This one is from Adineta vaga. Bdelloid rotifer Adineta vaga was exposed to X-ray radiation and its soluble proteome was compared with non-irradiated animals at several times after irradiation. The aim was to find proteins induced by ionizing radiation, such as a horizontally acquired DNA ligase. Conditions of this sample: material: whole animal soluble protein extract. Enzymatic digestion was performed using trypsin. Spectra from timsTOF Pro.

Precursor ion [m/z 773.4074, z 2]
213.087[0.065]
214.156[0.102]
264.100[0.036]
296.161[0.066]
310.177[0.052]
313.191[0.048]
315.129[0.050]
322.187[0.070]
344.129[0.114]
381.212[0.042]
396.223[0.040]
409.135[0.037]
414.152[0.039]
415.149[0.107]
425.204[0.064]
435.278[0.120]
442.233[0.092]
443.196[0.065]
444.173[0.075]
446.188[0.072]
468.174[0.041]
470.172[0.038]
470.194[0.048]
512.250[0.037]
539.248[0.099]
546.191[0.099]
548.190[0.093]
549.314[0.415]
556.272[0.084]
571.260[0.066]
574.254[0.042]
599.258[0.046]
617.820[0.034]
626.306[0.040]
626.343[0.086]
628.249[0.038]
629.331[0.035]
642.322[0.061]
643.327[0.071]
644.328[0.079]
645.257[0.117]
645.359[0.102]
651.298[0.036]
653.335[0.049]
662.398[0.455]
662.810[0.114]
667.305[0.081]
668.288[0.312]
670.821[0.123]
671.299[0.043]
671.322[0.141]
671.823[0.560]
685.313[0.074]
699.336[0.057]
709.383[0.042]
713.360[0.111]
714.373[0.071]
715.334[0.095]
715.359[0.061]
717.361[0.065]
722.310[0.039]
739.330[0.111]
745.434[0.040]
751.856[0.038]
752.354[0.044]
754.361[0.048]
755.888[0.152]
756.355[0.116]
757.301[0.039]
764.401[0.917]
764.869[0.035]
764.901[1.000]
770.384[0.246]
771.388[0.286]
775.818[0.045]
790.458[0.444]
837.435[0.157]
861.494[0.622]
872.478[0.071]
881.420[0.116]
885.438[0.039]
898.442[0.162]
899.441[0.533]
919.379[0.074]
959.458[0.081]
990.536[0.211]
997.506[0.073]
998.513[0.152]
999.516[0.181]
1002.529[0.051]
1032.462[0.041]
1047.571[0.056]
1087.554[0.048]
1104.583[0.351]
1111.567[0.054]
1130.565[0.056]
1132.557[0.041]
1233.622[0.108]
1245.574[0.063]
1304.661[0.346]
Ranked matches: {"QIAENEAQINLFR": 0.99}
Formula: C67H108N20O22; Precursor mass error: +3.6 ppm; Bond coverage: 11 of 12; Observed mass: 1544.800 Da
Peak identities: 764.901 is precursor-NH3(2+), 764.401 is precursor-H2O(2+), 861.494 is y(7), 662.398 is y(5), 790.458 is y(6), 549.314 is y(4), 1104.583 is y(9), 1304.661 is y(11), 668.288 is b(6)-NH3, 990.536 is y(8), 435.278 is y(3), 756.355 is b(7), 739.330 is b(7)-NH3, 1233.622 is y(10), 214.156 is a(2), 539.248 is b(5)-NH3, 442.233 is b(4), 556.272 is b(5), 667.305 is b(6)-H2O, 644.328 is y(11)-NH3(2+), 444.173 is int(AENE), 685.313 is b(6), 997.506 is b(9), 322.187 is y(2), 296.161 is b(3)-NH3, 425.204 is b(4)-NH3, 315.129 is int(AEN), 313.191 is b(3), 1087.554 is y(9)-NH3, 709.383 is y(12)(2+)